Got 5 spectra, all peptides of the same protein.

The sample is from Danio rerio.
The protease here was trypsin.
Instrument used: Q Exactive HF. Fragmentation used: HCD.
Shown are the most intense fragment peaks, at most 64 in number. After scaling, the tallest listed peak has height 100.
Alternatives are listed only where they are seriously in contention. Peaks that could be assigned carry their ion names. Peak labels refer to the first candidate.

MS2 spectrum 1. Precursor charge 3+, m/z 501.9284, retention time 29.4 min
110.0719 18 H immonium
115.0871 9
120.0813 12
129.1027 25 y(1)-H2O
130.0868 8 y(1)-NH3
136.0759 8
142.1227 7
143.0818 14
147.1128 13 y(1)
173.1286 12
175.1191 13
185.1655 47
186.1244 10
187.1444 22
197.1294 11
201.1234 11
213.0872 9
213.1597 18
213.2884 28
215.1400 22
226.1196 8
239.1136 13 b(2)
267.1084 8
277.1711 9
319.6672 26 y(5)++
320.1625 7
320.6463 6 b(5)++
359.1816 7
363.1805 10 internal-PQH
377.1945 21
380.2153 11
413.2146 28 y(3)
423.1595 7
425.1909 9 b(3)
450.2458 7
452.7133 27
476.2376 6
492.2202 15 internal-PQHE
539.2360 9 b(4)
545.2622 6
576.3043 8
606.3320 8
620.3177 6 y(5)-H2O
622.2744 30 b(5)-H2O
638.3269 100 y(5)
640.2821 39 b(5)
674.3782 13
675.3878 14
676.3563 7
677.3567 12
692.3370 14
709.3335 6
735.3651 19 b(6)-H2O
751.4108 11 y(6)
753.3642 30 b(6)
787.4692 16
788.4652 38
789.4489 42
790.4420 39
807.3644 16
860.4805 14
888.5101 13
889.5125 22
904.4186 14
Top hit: THWNTLIPQHEK
Probability: 0.99

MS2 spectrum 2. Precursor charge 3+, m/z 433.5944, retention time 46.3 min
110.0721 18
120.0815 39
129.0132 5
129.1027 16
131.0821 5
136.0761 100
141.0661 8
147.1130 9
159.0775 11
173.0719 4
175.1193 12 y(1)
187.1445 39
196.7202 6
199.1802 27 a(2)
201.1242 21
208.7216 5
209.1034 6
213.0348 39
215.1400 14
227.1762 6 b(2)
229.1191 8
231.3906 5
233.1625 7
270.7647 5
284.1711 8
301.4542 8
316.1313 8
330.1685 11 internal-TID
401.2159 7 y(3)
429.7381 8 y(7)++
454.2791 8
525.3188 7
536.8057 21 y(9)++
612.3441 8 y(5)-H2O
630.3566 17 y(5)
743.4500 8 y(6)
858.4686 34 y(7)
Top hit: LITIDLTKPER
Probability: 0.99

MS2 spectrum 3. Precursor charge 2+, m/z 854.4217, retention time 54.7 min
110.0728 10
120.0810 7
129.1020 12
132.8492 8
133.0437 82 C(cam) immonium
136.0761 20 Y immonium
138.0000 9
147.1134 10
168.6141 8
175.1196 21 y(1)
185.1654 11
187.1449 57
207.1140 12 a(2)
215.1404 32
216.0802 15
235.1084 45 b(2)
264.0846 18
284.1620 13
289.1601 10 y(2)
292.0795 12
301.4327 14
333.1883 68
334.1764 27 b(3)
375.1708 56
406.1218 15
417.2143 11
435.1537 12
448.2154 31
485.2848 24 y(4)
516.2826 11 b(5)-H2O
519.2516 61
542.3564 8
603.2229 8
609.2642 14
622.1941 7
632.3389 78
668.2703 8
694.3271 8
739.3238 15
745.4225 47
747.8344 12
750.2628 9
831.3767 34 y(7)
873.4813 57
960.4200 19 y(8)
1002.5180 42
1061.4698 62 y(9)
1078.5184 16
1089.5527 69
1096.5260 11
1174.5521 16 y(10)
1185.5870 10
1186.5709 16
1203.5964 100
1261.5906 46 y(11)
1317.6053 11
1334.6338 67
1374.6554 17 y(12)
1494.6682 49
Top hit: YAVLSITEGC(+57.02)EPVNR
Probability: 0.99
Another precursor seems to contribute: TLC(+57.02)MNSEQILADGTR (2+, m/z 854.90): 215.1404 b(2); 333.1883 y(3); 375.1708 b(3); 448.2154 y(4); 519.2516 y(5); 632.3389 y(6); 745.4225 y(7); 873.4813 y(8); 1002.5180 y(9); 1089.5527 y(10); 1203.5964 y(11); 1334.6338 y(12); 1494.6682 y(13)

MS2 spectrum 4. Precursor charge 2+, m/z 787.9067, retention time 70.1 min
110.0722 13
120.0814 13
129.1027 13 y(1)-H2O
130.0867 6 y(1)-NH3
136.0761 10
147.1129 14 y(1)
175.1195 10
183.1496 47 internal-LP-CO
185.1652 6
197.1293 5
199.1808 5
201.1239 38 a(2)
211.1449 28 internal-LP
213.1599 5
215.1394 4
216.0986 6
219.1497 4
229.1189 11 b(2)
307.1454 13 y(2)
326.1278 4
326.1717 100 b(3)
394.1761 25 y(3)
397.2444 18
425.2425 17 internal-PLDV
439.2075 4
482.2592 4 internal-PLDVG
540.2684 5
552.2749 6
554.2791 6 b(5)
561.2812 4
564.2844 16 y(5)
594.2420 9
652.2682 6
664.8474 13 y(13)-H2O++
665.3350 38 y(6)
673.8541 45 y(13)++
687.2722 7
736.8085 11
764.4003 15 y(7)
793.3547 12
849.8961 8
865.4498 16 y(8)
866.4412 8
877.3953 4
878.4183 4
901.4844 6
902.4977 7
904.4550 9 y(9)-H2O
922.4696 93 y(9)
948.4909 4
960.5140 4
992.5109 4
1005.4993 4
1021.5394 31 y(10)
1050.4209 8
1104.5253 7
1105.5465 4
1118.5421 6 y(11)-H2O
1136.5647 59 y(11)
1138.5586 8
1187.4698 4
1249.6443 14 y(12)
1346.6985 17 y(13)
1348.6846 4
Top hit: DLPLDVGTVTGLSC(+57.02)K
Probability: 0.99

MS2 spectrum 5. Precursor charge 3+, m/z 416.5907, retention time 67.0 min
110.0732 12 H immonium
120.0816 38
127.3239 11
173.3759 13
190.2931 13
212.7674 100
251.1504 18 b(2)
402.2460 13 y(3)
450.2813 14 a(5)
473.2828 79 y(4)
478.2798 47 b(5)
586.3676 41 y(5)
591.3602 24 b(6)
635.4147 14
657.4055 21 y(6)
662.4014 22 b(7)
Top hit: HLGGILAIANIR
Probability: 0.99

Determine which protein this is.
Prolyl endopeptidase isoform X1 (LOC101886774, A0AC58I1G7).

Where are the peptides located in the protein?
YAVLSITEGCEPVNR (245-259), LITIDLTKPER (312-322), THWNTLIPQHEK (323-334), DLPLDVGTVTGLSCK (373-387), HLGGILAIANIR (493-504).

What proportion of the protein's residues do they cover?
Coverage: 65 of 707 residues, 9%.